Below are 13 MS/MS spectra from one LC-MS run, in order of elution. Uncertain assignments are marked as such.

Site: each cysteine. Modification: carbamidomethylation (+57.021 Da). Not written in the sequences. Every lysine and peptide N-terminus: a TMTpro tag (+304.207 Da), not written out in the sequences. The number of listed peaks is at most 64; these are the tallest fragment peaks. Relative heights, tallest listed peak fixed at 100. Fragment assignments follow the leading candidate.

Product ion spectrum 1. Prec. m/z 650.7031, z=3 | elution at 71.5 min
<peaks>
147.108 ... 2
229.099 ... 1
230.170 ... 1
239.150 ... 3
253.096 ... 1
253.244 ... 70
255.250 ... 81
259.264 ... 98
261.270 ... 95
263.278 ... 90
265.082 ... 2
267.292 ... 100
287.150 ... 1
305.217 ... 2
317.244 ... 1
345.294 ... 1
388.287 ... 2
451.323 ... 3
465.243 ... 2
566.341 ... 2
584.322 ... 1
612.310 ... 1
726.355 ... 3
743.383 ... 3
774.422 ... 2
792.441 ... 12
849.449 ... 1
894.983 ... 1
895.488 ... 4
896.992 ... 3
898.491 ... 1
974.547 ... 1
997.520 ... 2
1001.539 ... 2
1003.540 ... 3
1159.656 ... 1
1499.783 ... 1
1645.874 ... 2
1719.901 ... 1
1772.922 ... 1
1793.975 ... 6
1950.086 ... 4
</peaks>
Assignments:
451.32  y1+
566.34  y2+
792.44  y4+
465.24  b1+
612.31  b2+
726.36  b3+
1499.78  b7+
774.42  y4-H2O+
584.32  a2+
1950.09  p+
Leading candidate: CFNKPEDK
Certainty: 90%
PTMs: only the fixed ones; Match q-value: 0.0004; Neutral mass: 1949.087 Da; Cleavage: one end was not made by the enzyme

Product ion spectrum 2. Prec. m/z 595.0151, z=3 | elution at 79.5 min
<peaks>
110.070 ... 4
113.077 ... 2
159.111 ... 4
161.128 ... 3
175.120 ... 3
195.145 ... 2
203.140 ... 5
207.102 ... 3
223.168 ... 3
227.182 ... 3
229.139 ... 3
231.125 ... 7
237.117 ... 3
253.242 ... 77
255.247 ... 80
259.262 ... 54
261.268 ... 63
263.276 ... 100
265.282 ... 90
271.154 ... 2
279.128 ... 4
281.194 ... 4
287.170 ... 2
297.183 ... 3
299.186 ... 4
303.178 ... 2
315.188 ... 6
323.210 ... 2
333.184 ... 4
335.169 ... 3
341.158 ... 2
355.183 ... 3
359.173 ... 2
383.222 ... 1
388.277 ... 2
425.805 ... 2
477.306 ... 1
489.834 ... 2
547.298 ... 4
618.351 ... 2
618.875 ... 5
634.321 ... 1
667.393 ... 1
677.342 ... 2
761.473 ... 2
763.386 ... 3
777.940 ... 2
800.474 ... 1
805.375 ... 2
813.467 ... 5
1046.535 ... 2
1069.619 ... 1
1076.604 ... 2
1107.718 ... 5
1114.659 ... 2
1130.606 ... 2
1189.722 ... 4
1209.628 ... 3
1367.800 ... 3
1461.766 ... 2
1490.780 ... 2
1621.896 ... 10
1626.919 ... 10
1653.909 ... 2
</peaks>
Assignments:
175.12  y1+
303.18  y2+
547.30  y4+
805.38  y6+
1046.54  y8+
425.81  b2++
489.83  b3++
1107.72  b4+
618.88  b5++
1367.80  b6+
Leading candidate: KLQEEMLQR
Certainty: 90%
PTMs: only the fixed ones; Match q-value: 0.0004; Neutral mass: 1782.023 Da; Cleavage: one end was not made by the enzyme

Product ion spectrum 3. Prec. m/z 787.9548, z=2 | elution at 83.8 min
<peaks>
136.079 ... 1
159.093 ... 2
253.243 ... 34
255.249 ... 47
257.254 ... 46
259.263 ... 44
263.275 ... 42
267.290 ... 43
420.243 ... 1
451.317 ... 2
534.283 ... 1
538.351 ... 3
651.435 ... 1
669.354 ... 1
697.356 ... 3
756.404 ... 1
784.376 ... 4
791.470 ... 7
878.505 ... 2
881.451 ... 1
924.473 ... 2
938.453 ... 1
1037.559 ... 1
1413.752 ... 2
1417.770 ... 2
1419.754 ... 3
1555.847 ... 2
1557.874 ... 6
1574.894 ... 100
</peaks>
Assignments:
451.32  y1+
538.35  y2+
651.44  y3+
924.47  b5+
1037.56  b6+
1574.89  p+
Leading candidate: TEQNFISK
Certainty: 55%
Neutral mass: 1573.895 Da

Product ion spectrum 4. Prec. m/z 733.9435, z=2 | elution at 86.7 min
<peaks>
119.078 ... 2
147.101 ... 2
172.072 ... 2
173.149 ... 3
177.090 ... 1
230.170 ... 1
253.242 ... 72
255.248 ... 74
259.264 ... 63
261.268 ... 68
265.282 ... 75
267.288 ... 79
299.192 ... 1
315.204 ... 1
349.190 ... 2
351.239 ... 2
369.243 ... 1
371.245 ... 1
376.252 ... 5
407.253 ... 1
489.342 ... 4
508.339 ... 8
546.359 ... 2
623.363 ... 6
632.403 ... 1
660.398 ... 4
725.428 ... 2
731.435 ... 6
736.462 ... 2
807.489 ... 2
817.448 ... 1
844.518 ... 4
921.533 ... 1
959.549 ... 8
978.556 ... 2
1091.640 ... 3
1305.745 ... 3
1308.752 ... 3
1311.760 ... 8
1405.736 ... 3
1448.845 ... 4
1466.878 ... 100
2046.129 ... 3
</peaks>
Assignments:
508.34  y2+
623.36  y3+
736.46  y4+
807.49  y5+
921.53  y6+
978.56  y7+
1091.64  y8+
376.25  b1+
489.34  b2+
546.36  b3+
660.40  b4+
731.44  b5+
844.52  b6+
959.55  b7+
632.40  a4+
725.43  p-NH3++
1466.88  p+
Leading candidate: ALGNAIDGK
Certainty: 90%
PTMs: only the fixed ones; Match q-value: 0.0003; Neutral mass: 1465.872 Da; Cleavage: one end was not made by the enzyme

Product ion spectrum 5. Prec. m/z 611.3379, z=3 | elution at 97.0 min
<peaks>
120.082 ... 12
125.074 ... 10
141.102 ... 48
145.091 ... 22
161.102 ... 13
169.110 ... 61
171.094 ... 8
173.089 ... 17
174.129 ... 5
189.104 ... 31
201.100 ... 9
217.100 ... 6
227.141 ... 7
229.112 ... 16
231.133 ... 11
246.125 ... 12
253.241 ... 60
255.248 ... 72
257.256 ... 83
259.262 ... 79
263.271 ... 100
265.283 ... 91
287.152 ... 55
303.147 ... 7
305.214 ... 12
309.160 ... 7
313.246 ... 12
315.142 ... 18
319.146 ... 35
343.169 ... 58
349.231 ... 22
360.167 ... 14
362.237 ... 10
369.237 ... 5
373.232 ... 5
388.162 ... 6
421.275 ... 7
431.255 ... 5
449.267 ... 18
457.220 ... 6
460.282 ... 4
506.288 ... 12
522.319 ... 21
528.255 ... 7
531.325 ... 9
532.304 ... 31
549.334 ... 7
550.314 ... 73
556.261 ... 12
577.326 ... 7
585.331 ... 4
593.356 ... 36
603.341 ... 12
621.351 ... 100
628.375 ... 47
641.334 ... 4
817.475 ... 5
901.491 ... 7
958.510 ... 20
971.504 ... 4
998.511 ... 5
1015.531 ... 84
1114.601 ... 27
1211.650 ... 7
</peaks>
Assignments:
460.28  y4+
531.33  y5+
628.38  y6+
901.49  y9+
958.51  y10+
1015.53  y11+
1114.60  y12+
1211.65  y13+
362.24  b1+
449.27  b2+
550.31  b3+
621.35  b4+
817.48  b6+
998.51  y11-NH3+
431.26  b2-H2O+
532.30  b3-H2O+
603.34  b4-H2O+
421.28  a2+
522.32  a3+
593.36  a4+
120.08  imm(F)
305.21  cleaved tag
Leading candidate: GSTAPVGGGS[Dehydrated]FPAITAR
Certainty: 85%
PTMs: dehydration on S10; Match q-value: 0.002; Neutral mass: 1830.992 Da

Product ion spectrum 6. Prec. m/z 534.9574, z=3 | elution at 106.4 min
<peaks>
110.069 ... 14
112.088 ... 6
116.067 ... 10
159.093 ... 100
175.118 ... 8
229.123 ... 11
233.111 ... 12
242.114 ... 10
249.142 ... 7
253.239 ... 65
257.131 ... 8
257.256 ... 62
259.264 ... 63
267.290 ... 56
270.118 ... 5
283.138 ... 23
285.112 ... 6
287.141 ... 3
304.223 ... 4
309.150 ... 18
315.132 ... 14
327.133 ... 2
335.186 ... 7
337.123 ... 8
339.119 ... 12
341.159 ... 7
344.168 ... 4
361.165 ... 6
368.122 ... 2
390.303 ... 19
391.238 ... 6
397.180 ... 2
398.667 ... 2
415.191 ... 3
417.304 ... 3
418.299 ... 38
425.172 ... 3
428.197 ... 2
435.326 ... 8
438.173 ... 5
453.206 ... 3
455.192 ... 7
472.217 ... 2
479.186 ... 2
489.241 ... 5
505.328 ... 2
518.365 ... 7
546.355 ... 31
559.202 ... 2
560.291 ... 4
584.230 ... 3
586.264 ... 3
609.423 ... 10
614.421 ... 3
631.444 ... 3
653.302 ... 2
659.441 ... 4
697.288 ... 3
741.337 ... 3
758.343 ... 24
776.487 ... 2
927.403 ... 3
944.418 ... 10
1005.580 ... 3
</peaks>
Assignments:
175.12  y1+
489.24  y4+
758.34  y7+
944.42  y8+
418.30  b1+
546.36  b2+
659.44  b3+
415.19  y3-NH3+
472.22  y4-NH3+
927.40  y8-NH3+
390.30  a1+
518.37  a2+
631.44  a3+
315.13  int GQE
112.09  imm(R-NH3)
159.09  imm(W)
Leading candidate: LQIWDT[Dehydrated]AGQER
Certainty: 55%
Also possible: LQIWD[Dehydrated]TAGQER (prob. 30%)
The site of the modification is ambiguous.
Neutral mass: 1601.850 Da

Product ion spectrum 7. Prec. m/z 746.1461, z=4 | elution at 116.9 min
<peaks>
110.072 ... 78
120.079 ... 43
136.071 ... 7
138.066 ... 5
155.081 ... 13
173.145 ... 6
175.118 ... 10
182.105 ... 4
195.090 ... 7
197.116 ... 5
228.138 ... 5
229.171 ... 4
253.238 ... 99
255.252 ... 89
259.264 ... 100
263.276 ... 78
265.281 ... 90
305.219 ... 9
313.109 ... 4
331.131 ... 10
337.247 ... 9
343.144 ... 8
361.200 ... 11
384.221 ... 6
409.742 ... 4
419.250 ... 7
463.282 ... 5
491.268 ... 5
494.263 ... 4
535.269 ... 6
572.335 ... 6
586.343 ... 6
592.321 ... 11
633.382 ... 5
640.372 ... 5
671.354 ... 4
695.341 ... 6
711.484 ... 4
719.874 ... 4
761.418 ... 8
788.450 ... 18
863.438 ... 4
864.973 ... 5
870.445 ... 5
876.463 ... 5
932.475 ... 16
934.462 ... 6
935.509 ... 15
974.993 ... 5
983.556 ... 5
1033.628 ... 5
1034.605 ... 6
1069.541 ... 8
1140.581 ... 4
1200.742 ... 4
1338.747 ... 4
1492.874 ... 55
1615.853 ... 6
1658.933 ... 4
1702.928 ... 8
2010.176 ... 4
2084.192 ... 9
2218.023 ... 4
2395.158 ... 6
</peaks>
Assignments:
175.12  y1+
761.42  y7+
932.48  y9+
1069.54  y10+
535.27  y10++
1140.58  y11+
719.87  y14++
870.45  y17++
592.32  b3+
788.45  b5+
935.51  b6+
463.28  a2+
110.07  imm(H)
120.08  imm(F)
Leading candidate: EGTPVFVHAGPFANIAHGNSSIIADR
Certainty: 90%
PTMs: only the fixed ones; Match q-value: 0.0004; Neutral mass: 2980.555 Da; Cleavage: one end was not made by the enzyme

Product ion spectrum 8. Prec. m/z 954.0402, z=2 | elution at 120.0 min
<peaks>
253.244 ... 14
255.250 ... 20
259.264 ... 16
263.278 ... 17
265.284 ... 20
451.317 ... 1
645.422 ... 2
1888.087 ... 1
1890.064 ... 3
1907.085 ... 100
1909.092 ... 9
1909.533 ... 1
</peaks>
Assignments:
451.32  y1+
1907.09  p+
Leading candidate: GFVEYTEQVVK
Certainty: 60%
Neutral mass: 1906.066 Da

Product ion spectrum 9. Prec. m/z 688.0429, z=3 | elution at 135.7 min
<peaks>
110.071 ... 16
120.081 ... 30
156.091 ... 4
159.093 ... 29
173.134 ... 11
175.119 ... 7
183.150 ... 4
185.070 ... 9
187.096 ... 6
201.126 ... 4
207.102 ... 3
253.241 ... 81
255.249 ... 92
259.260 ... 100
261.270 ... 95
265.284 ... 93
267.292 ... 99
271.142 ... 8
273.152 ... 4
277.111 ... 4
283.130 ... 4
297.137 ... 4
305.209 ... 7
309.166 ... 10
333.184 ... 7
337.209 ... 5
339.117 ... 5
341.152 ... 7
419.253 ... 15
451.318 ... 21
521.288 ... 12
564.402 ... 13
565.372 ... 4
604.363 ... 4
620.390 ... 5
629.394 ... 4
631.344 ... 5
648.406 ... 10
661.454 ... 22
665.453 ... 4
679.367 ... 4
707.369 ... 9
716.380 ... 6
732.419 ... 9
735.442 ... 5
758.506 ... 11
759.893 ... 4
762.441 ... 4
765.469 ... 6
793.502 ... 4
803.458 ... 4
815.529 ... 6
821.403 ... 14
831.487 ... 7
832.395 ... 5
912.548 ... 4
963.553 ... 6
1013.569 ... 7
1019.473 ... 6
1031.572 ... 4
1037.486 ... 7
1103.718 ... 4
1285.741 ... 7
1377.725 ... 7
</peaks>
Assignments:
451.32  y1+
564.40  y2+
765.47  y4+
912.55  y5+
521.29  b2+
707.37  b3+
821.40  b4+
1037.49  b6+
1019.47  b6-H2O+
679.37  a3+
120.08  imm(F)
159.09  imm(W)
Leading candidate: DTWNESIFSNIK
Certainty: 90%
PTMs: only the fixed ones; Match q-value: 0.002; Neutral mass: 2061.107 Da; Cleavage: one end was not made by the enzyme

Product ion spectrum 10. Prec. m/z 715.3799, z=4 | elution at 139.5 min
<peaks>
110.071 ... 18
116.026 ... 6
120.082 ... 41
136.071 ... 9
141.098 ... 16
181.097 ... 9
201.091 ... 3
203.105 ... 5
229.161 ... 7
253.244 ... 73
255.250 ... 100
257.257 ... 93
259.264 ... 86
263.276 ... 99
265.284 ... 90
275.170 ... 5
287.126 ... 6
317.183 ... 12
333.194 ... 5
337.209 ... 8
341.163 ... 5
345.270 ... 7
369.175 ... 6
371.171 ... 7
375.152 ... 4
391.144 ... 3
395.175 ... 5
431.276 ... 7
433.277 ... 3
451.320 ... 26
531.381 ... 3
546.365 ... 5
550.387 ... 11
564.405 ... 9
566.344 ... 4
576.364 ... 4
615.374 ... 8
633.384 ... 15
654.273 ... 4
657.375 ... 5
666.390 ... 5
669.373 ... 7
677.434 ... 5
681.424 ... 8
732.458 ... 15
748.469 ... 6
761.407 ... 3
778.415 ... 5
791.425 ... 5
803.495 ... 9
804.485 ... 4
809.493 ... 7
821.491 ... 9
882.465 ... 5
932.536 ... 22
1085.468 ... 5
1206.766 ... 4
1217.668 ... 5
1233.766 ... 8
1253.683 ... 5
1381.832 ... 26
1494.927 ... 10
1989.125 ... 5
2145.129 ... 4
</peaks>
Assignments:
451.32  y1+
550.39  y2+
681.42  y3+
809.49  y4+
433.28  b1+
546.37  b2+
633.38  b3+
732.46  b4+
803.50  b5+
932.54  b6+
615.37  b3-H2O+
120.08  imm(F)
Leading candidate: QLSVAEITNACFEPANQMVK
Certainty: 99%
PTMs: only the fixed ones; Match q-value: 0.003; Neutral mass: 2857.490 Da; Cleavage: one end was not made by the enzyme

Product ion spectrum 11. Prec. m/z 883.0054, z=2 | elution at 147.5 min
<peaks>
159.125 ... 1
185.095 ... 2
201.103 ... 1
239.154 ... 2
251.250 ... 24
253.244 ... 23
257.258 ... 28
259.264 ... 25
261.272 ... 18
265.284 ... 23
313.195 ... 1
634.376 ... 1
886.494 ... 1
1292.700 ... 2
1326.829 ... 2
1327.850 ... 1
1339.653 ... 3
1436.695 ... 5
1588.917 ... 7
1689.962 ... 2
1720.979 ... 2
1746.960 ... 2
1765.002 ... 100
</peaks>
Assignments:
634.38  b3+
1326.83  b6+
1588.92  b8+
1689.96  b9+
1765.00  p+
Leading candidate: ITDFIKFDTG
Certainty: 80%
Neutral mass: 1763.996 Da

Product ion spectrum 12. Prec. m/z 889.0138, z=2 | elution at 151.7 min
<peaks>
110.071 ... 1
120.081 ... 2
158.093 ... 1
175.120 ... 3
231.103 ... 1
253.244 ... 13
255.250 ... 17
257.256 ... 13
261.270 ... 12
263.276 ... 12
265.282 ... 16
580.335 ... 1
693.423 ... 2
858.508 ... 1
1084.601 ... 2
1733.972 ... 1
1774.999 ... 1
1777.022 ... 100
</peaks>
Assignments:
175.12  y1+
858.51  y7+
1084.60  y9+
580.34  b3+
693.42  b4+
158.09  y1-NH3+
1777.02  p+
120.08  imm(F)
Leading candidate: AGFLPETELLNLR
Certainty: 90%
PTMs: only the fixed ones; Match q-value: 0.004; Neutral mass: 1776.013 Da; Cleavage: one end was not made by the enzyme

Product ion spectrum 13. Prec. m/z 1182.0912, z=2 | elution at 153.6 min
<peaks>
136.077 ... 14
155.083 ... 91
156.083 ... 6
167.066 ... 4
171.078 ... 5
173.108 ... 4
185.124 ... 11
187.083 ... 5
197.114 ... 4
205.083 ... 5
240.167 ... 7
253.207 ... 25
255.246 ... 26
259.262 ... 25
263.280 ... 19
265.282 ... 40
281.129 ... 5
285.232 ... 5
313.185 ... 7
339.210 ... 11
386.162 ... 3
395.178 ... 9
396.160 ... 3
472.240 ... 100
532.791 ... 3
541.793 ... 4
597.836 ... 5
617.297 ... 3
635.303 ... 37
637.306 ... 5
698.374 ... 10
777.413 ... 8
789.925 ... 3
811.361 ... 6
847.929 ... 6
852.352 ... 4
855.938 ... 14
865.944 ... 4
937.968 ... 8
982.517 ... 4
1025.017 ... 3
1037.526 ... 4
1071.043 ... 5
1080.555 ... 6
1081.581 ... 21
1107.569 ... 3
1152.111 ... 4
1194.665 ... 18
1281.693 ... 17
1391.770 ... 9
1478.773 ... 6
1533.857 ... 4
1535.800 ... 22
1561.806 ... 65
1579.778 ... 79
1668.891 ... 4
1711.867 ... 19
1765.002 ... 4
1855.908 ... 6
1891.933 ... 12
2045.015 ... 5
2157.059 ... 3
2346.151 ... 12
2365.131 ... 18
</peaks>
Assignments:
205.08  y2+
472.24  y5+
635.30  y6+
982.52  b6+
1081.58  b7+
1194.67  b8+
1281.69  b9+
1891.93  b15+
617.30  y6-H2O+
1478.77  b12-H2O+
1711.87  b14-NH3+
396.16  int TMY
136.08  imm(Y)
Leading candidate: DLYANTVLSGGTTMYPGIAD
Certainty: 90%
PTMs: only the fixed ones; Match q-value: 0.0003; Neutral mass: 2362.168 Da; Cleavage: one end was not made by the enzyme

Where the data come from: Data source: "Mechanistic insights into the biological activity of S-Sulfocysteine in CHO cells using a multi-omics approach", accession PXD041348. The sample was prepared from Cricetulus griseus. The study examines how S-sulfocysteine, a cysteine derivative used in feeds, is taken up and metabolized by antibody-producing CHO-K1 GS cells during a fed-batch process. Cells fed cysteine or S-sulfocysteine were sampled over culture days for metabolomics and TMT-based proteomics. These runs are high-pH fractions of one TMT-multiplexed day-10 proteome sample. Protease: trypsin. For these measurements the instrument was timsTOF Pro.